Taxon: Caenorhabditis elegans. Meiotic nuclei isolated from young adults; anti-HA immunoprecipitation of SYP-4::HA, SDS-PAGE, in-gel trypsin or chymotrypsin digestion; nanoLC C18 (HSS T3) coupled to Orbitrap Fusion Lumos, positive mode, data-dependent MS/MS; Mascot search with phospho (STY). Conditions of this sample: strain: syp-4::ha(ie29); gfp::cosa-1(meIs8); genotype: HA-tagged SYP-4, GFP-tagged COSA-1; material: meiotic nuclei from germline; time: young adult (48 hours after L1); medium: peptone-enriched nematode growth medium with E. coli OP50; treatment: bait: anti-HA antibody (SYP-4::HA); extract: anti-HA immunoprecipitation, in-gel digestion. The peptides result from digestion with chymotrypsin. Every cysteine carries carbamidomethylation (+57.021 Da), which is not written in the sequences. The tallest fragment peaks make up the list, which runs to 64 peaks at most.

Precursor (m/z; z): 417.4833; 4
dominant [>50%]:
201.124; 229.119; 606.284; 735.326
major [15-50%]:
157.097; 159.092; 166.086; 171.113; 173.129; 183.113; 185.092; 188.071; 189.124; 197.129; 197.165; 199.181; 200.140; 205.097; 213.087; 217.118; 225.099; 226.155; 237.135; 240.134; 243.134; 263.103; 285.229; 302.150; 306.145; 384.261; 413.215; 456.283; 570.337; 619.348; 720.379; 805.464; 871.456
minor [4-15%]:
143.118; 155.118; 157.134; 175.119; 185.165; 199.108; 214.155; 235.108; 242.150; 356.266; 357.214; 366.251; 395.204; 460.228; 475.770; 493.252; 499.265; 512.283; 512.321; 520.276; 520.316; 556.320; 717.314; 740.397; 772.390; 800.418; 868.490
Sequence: AAKIAGASEKDIVHSGL
Conf.: probable
Mods: none
Chemical formula: C72H123N21O24
Share of listed intensity explained: 15%
Cleavages seen: 8 of 16
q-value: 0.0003
Source protein: Glutamate dehydrogenase (gdh-1, Q23621)
Residues: 472-488
Annotation: 171.113: y2-H2O+; 189.124: y2+; 356.266: a4+; 366.251: b4-H2O+; 384.261: b4+; 395.204: y4-H2O+; 413.215: y4+; 499.265: y9++; 512.283: y5+; 512.321: b6+; 619.348: b13-NH3++; 740.397: y7+; 868.490: y8+